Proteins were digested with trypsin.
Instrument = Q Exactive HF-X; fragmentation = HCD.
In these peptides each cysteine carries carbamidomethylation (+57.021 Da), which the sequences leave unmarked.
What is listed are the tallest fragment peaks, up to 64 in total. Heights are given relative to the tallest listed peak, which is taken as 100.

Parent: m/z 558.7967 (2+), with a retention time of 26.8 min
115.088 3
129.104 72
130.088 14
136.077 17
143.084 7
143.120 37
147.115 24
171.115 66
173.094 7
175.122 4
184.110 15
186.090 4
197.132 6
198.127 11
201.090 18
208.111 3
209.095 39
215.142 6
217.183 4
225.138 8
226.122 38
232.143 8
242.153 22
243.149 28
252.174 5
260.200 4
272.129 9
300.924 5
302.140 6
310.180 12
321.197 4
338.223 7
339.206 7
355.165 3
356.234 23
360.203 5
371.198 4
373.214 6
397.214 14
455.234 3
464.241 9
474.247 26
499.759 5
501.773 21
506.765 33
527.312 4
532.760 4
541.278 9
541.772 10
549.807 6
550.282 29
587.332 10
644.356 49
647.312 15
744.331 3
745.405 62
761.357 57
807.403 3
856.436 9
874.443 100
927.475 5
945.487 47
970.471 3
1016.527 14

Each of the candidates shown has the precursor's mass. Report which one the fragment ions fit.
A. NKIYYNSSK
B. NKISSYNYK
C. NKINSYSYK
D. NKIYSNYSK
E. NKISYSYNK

C

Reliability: 0.99
Interpreted peaks:
mz,ion
129.104,y1-18
130.088,y1-17
136.077,imm Y
147.115,y1
225.138,b2-18
226.122,b2-17
243.149,b2
272.129,y4-17^2
310.180,y2
338.223,b3-18
339.206,b3-17
356.234,b3
397.214,y3
501.773,y8^2
550.282,p-17^2
647.312,y5
744.331,y6-17
761.357,y6
807.403,b7
856.436,y7-18
874.443,y7
970.471,b8
Probably mixed in: VAAETGINQGR (2+), giving b2 171.115, y1 175.122, y2 232.143, b3 242.153, y3 360.203, b4 371.198, y4 474.247, y5 587.332, y6 644.356, y7 745.405, y9 945.487, y10 1016.527